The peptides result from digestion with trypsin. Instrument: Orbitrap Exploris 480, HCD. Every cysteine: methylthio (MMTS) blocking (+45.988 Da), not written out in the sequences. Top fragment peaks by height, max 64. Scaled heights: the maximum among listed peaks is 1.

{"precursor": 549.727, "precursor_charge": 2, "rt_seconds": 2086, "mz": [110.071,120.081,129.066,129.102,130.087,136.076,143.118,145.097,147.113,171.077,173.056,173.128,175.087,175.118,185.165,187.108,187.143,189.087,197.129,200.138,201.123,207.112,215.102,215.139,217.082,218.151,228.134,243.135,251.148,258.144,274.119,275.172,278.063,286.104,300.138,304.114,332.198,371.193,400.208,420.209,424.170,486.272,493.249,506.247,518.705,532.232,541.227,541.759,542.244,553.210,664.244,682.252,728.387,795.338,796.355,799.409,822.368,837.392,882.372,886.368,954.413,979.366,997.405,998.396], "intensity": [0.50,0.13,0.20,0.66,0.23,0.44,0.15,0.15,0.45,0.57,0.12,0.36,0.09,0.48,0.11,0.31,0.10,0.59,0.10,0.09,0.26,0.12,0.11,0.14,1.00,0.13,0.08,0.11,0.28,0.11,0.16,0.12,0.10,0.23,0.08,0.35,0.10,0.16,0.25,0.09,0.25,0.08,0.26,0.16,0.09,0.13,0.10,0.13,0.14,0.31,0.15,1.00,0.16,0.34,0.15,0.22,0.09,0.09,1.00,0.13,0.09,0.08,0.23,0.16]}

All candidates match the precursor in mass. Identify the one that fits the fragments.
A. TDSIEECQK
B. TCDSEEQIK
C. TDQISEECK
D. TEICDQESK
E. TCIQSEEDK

A, i.e. TDSIEECQK. A count of matched b and y ions gives 10 for A, 2 for B, 4 for C, 2 for D and 2 for E.

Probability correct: 99%
Fragment matches: 882.372 -> y7 | 217.082 -> b2 | 682.252 -> y5 | 129.102 -> y1-H2O | 189.087 -> a2 | 147.113 -> y1 | 173.128 -> internal SI-CO | 304.114 -> b3 | 795.338 -> y6 | 553.210 -> y4 | 201.123 -> internal SI | 424.170 -> y3 | 286.104 -> b3-H2O | 130.087 -> y1-NH3 | 997.405 -> y8 | 664.244 -> y5-H2O | 215.139 -> internal IE-CO | 275.172 -> y2 | 243.135 -> internal IE | 258.144 -> y2-NH3 | 278.063 -> internal CQ